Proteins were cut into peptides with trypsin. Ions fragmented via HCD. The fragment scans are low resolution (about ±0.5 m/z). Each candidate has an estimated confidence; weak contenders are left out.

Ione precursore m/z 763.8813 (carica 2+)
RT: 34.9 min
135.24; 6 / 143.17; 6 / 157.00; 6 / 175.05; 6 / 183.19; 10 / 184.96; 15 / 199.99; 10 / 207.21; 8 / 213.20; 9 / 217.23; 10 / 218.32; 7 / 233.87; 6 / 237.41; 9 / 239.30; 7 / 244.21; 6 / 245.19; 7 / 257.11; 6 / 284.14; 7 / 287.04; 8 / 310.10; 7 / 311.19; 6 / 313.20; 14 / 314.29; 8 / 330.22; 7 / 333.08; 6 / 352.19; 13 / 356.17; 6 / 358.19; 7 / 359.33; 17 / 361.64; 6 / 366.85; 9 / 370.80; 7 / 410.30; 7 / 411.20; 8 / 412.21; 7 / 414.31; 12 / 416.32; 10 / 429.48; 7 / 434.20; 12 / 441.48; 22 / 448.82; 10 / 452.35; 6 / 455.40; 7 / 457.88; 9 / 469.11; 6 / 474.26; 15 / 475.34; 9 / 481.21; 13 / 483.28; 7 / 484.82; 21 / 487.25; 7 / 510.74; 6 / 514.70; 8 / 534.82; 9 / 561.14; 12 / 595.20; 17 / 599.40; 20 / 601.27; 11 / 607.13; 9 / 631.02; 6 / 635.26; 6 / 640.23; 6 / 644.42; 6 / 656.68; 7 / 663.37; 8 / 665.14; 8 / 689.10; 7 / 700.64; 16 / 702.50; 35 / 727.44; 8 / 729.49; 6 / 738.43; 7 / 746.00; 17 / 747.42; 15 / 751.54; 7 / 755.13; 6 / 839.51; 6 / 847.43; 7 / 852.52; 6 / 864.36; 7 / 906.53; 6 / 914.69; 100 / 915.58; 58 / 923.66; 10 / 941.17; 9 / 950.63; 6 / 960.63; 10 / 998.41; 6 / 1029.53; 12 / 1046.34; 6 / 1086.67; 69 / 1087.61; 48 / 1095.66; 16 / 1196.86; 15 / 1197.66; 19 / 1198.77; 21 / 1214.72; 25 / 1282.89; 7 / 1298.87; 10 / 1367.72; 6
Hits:
1. IAQQGDPDTNAGLAR (99%)
Formula: C62H103N21O24 | Monoisotopic mass: 1525.7485 Da | Explained intensity: 40% | Bonds covered: 10 of 14 | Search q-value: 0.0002 | Protein: DUF1517 domain-containing protein (DR_1616, Q9RTY3) | Species: Deinococcus radiodurans
Peaks accounted for: 175.05 = y1+, 313.20 = b3+, 359.33 = y3+, 416.32 = y4+, 441.48 = b4+, 457.88 = y9++, 481.21 = b5-NH3+, 487.25 = y5+, 601.27 = y6+, 702.50 = y7+, 755.13 = parent-H2O++, 914.69 = y9+, 915.58 = y9+ isotope, 1029.53 = y10+, 1086.67 = y11+, 1087.61 = y11+ isotope, 1197.66 = y12-NH3+, 1214.72 = y12+